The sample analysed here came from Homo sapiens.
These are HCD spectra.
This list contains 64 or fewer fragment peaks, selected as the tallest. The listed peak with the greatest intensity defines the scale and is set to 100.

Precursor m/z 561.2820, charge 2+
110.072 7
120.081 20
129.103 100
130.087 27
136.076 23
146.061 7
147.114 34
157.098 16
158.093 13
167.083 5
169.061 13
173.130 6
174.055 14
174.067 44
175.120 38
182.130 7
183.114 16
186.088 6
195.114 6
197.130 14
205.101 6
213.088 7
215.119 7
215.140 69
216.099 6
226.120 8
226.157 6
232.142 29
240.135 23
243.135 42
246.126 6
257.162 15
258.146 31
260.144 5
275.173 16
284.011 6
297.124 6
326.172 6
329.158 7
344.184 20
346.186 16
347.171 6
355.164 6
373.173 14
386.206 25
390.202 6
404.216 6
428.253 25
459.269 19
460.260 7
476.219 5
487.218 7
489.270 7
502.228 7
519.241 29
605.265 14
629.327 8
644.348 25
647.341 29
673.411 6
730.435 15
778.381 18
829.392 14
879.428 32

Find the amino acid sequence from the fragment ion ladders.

The neutral mass is 1120.549 Da for the 2+ precursor at m/z 561.2820.

y ladder from the C-terminus, baseline water + proton = 19.018:
y1 147.114: +128.096 = K
y2 275.173: +128.059 = Q
y3 404.216: +129.043 = possibly E
y4 519.241: +115.025 = D
y5 647.341: +128.100 = K
y6 778.381: +131.040 = M
y7 879.428: +101.047 = T
Final y -> MH+: 242.13 = possibly E + L/I, or K + N

b series, N-terminal end first, starting from the mass of a proton (1.007):
b2 243.135: +242.128 = possibly E + L/I, or K + N
b3 344.184: +101.049 = T

Together the steps give (242.128 Da)TMKD(129.043 Da)QK, with each open stretch written as its mass.

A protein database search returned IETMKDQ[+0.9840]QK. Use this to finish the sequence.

242.128: IE, 242.127 by calculation
129.043: Q[+0.9840], 129.043 by calculation
Its calculated mass is 1120.543 Da, and the precursor gives 1120.549.

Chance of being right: 98%
What each peak is:
* 147.114 = y1+
* 275.173 = y2+
* 404.216 = y3+
* 519.241 = y4+
* 647.341 = y5+
* 778.381 = y6+
* 879.428 = y7+
* 243.135 = b2+
* 344.184 = b3+
* 129.103 = y1-H2O+
* 130.087 = y1-NH3+
* 257.162 = y2-H2O+
* 258.146 = y2-NH3+
* 386.206 = y3-H2O+
* 629.327 = y5-H2O+
* 326.172 = b3-H2O+
* 215.140 = a2+
* 373.173 = internal KDQ[+0.9840]
* 476.219 = internal TMKD